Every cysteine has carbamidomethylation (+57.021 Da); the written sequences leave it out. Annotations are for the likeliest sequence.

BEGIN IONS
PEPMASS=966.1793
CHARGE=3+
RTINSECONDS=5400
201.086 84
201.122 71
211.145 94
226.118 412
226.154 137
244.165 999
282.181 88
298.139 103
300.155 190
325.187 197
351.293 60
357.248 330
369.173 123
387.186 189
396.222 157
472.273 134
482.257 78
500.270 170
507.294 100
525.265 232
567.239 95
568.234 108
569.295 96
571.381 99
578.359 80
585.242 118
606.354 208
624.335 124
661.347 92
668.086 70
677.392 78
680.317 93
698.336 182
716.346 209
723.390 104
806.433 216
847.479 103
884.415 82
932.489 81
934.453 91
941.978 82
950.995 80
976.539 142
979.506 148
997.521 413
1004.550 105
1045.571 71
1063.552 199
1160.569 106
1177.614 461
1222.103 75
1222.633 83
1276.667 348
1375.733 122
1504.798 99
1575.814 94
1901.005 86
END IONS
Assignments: 244.17 is y2; 357.25 is y3; 571.38 is y5; 847.48 is y7; 976.54 is y8; 1063.55 is y9; 1177.61 is y10; 1276.67 is y11; 1375.73 is y12; 1504.80 is y13; 1575.81 is y14; 300.16 is b3; 387.19 is b4; 500.27 is b5; 716.35 is b7; 997.52 is b10; 1222.63 is b12; 226.15 is y2-H2O; 1045.57 is y9-H2O; 1160.57 is y10-NH3; 941.98 is y17-NH3++; 369.17 is b4-H2O; 482.26 is b5-H2O; 569.30 is b6-H2O; 698.34 is b7-H2O; 979.51 is b10-H2O; 472.27 is a5; 201.09 is int(AE); 201.12 is int(SL); 211.15 is int(PL); 226.12 is int(PQ); 282.18 is int(PLA); 325.19 is int(PQV); 396.22 is int(APQV); 507.29 is int(PLAPQ); 525.27 is int(PQVAE); 624.34 is int(PQVAEV)
Peptide: ALDSLSEPLAPQVAEVVNSEFETLLPK (99%)
Intensity explained: 77%
Protein match: Uncharacterized protein (ASPBRDRAFT_147034, A0A1L9UST2)
Residues: 712-738
Organism: Aspergillus brasiliensis
Order not fixed by the main ion series: A1-D3, S6-E7, P8-A10, P11-Q12, F21-E22, T23-L24, P26-K27

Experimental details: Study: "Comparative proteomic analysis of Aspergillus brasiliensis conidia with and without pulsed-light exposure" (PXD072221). Sample organism: Aspergillus brasiliensis CBS 101740. Recorded for this sample: strain: CBS 101740; material: conidia; treatment: untreated control; dose: 0 J/cm2. Digestion: trypsin. Acquired on Q Exactive HF.